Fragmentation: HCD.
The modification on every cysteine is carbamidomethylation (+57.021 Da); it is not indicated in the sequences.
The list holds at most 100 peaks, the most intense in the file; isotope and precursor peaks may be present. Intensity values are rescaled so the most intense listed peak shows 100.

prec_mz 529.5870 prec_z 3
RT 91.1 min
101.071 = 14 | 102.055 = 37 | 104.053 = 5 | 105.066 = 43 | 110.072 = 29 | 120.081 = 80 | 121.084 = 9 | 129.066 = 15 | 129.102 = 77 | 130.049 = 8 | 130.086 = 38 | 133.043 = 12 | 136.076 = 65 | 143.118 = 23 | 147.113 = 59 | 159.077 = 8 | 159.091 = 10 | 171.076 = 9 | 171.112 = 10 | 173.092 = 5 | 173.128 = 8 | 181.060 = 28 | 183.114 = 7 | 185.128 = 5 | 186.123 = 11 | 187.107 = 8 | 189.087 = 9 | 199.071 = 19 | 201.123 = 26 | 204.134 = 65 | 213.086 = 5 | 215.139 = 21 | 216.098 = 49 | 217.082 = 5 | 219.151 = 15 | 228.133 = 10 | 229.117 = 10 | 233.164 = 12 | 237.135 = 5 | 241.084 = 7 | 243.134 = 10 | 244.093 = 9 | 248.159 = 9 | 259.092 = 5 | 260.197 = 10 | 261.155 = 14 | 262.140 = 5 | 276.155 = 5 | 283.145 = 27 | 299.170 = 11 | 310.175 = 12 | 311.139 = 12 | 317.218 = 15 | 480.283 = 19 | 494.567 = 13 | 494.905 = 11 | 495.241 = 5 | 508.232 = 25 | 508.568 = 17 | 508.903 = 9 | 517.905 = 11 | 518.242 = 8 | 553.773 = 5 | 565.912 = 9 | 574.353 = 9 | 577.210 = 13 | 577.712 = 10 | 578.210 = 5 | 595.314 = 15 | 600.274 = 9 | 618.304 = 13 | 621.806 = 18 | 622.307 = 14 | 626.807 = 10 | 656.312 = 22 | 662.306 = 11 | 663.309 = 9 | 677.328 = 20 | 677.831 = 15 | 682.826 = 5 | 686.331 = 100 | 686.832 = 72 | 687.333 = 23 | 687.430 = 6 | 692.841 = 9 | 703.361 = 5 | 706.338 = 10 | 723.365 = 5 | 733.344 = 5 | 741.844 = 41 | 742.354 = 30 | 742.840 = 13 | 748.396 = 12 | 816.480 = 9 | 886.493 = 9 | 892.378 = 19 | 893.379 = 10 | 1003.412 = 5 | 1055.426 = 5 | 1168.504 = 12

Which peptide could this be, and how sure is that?
SQEERSFQDYLGK - confident

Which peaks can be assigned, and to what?
101.07 is immonium Q | 102.06 is immonium E | 120.08 is immonium F | 121.08 is immonium F 13C | 129.10 is y1-H2O+ | 130.09 is y1-NH3+ | 136.08 is immonium Y | 143.12 is LG-CO internal | 147.11 is y1+ | 171.11 is LG internal | 186.12 is y2-H2O+ | 187.11 is y2-NH3+ | 199.07 is b2-NH3+ | 204.13 is y2+ | 216.10 is b2+ | 241.08 is EE-H2O internal | 244.09 is QD internal | 259.09 is EE internal | 317.22 is y3+ | 480.28 is y4+ | 595.31 is y5+ | 621.81 is y10++ | 622.31 is y10++ 13C | 677.33 is y11-H2O++ | 677.83 is y11-H2O++ 13C | 686.33 is y11++ | 686.83 is y11++ 13C | 687.33 is y11++ 13C2 | 706.34 is y6-NH3+ | 723.37 is y6+ | 741.84 is y12-NH3++

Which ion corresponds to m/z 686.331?
Assignment for m/z 686.331: y11++, i.e. the last 11 residues (EERSFQDYLGK), charge 2+.

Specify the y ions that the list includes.
y1, y2, y3, y4, y5, y6, y10 and y11.

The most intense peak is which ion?
Assignment for m/z 686.331: y11++, i.e. the last 11 residues (EERSFQDYLGK), charge 2+.

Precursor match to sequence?
The computed m/z is 529.5864; the error is therefore +1.2 ppm.